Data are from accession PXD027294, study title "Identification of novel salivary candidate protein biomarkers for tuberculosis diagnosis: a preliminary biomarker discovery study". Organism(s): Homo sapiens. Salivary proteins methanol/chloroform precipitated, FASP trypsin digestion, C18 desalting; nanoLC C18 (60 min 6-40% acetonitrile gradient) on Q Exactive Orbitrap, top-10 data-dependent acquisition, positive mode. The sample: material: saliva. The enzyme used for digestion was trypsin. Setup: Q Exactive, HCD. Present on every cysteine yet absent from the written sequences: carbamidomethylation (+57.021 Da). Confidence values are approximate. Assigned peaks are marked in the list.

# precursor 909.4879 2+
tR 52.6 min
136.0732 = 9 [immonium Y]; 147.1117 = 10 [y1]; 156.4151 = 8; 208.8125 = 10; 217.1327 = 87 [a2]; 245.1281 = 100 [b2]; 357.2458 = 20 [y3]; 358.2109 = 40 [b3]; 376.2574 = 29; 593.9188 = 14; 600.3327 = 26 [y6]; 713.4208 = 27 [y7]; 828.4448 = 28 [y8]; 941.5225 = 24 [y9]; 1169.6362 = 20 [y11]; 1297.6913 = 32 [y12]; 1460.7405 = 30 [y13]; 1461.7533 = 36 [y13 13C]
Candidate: PFIYQEVIDLGGEPIK
Conf.: 99%
Modified residues: none | Share of listed intensity explained: 89% | Bond coverage: 10 of 15 | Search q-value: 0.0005 | Measured neutral mass: 1816.961 Da